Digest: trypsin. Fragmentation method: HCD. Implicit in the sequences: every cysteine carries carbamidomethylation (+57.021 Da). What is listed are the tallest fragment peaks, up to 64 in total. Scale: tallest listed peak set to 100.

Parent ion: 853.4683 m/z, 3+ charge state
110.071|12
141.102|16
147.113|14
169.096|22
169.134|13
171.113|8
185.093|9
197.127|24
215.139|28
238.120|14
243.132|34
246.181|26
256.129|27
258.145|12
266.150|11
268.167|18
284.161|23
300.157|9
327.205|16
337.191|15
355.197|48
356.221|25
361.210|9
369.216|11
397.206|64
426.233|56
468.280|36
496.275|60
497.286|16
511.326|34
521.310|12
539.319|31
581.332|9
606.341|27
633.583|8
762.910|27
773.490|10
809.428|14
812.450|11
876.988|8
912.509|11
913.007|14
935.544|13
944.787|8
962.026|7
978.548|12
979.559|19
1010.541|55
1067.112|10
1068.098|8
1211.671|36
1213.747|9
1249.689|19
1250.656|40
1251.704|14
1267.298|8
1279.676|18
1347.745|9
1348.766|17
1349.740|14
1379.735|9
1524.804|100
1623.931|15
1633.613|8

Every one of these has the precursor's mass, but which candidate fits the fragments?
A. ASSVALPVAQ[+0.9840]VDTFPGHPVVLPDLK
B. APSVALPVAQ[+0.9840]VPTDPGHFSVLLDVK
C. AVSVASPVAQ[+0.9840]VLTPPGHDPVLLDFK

Option B. Totals of matched b and y ions: 1 for A, 16 for B and 4 for C.

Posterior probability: 90%
Competing matches: APSVALPVAQVPTDPGHFSVLLDVK via the M+1 peak (confidence 5%)
Peak identities under the best match:
147.113 → y1
246.181 → y2
361.210 → y3
773.490 → y7
1211.671 → y11
606.341 → y11++
1524.804 → y14
762.910 → y14++
812.450 → y15++
962.026 → y18++
1010.541 → y19++
169.096 → b2
256.129 → b3
355.197 → b4
426.233 → b5
539.319 → b6
238.120 → b3-H2O
337.191 → b4-H2O
521.310 → b6-H2O
141.102 → a2
327.205 → a4
511.326 → a6
169.134 → int(PV-CO)
171.113 → int(VA)
185.093 → int(PS)
197.127 → int(PV)
258.145 → int(SVA)
266.150 → int(PSV-H2O)
268.167 → int(PVA)
284.161 → int(PSV)
300.157 → int(VAQ[+0.9840])
397.206 → int(PVAQ[+0.9840])
468.280 → int(PSVAL)
496.275 → int(PVAQ[+0.9840]V)
110.071 → imm H